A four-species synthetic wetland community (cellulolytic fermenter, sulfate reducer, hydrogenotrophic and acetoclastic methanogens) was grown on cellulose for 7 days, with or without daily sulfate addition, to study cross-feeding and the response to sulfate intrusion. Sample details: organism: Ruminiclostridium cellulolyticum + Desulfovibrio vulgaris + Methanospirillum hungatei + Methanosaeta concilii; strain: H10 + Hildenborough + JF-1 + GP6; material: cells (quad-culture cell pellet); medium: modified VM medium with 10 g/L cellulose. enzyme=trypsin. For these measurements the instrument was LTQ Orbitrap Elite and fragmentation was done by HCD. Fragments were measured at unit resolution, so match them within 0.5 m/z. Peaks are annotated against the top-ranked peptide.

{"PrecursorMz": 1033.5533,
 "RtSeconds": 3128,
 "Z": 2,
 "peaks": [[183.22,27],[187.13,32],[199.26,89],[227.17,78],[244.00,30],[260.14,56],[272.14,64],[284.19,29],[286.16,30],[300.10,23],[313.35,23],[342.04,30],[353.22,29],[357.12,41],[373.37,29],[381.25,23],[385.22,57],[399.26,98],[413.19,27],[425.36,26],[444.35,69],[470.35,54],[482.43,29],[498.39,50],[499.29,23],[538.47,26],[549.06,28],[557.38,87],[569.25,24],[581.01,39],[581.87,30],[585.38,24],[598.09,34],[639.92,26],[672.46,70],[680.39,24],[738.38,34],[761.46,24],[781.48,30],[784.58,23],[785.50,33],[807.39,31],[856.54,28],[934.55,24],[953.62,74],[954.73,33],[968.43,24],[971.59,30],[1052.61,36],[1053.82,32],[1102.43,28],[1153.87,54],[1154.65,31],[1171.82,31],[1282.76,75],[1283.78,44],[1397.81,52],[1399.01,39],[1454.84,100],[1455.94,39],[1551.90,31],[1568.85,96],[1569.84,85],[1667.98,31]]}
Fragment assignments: none made
Plausible peptides: not identified
Observed mass: 2065.092 Da